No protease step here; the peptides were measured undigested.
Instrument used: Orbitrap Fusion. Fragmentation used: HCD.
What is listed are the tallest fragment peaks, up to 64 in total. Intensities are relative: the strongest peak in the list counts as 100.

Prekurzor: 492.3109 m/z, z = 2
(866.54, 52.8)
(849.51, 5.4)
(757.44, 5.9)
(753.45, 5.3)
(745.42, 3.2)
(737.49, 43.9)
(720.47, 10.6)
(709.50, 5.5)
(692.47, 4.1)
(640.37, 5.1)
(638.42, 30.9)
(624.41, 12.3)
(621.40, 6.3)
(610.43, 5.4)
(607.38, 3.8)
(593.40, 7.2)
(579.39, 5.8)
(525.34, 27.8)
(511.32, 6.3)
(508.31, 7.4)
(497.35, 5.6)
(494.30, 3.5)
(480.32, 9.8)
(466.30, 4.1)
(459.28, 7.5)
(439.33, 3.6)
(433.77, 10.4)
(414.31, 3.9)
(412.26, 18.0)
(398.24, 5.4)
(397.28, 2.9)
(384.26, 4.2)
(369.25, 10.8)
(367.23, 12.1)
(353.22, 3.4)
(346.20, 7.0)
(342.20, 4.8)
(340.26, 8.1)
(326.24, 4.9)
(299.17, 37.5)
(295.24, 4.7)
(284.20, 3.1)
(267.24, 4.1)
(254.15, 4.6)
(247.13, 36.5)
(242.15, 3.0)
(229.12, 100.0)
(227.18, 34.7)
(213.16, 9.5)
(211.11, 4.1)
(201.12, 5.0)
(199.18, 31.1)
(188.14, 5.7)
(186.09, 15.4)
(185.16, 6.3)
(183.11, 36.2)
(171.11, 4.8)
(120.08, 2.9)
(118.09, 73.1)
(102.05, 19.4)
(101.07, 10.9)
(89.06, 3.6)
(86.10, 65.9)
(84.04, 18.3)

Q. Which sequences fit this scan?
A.
1) LLLGQLVEV (prob. 0.99)

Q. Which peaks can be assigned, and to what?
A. 229.12: y2-H2O; 118.09: y1; 86.10: imm. L/I; 866.54: b8; 737.49: b7; 299.17: LGQ internal; 247.13: y2; 227.18: b2; 199.18: a2; 638.42: b6; 525.34: b5; 102.05: imm. E; 84.04: imm. E-H2O; 412.26: LLGQ internal; 186.09: GQ internal; 101.07: imm. Q; 720.47: b7-NH3; 213.16: LV internal; 340.26: b3; 459.28: y4; 508.31: b5-NH3; 346.20: y3; 185.16: LV-CO internal; 621.40: b6-NH3; 757.44: y7; 497.35: a5; 709.50: a7; 398.24: GQLV internal; 610.43: a6; 849.51: b8-NH3; 342.20: LVE internal; 171.11: LG internal; 284.20: LLG internal; 242.15: QL internal; 397.28: b4

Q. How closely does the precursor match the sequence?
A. Using the theoretical m/z of 492.3104, one obtains an error of +1.0 ppm.

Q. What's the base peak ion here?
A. The ion y2-H2O gives the peak at m/z 229.12; it corresponds to the last 2 residues (EV), charge 1+ after loss of water.

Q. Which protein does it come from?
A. Mitochondrial potassium channel ATP-binding subunit (ABCB8, Q9NUT2), residues 167 to 175.